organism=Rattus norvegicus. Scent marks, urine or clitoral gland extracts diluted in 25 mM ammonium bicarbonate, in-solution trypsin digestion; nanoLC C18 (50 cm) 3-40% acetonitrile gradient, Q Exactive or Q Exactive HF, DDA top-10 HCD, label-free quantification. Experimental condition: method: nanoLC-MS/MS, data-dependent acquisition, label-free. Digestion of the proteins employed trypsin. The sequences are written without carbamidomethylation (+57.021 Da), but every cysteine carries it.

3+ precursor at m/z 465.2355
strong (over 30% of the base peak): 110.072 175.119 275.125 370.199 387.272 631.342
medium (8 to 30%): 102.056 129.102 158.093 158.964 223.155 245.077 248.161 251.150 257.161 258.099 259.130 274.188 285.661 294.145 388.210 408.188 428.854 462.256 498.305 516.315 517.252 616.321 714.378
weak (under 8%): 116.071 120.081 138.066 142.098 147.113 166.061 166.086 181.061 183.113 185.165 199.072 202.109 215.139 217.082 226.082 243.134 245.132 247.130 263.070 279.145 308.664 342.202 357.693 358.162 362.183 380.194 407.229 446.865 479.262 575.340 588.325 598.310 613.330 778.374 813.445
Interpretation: HHLEVM(ox)DELVR (confidence 99%)
Modifications: oxidation on M6 | Molecular formula: C59H96N18O19S | Matched intensity: 73% | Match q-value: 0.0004 | Neutral mass: 1392.685 Da | Stretches of unproven order: none
Matched peaks:
  102.06 immonium E
  110.07 immonium H
  138.07 b2^2
  158.09 y1-NH3
  175.12 y1
  215.14 int LE-CO
  217.08 int DE-CO
  223.16 int HL-CO
  243.13 int LE
  245.08 int DE
  247.13 a2
  251.15 int HL
  257.16 y2-NH3
  259.13 b4^2
  263.07 int M(ox)D
  274.19 y2
  275.13 b2
  308.66 b5^2
  342.20 int LEV
  358.16 int DEL
  362.18 int HLE-H2O
  370.20 b3-H2O
  380.19 int HLE
  387.27 y3
  388.21 b3
  479.26 int HLEV
  498.31 y4-H2O
  516.32 y4
  517.25 b4
  588.33 a5
  598.31 b5-H2O
  613.33 y5-H2O
  616.32 b5
  631.34 y5
  714.38 y6-CH4SO
  778.37 y6
  813.45 y7-CH4SO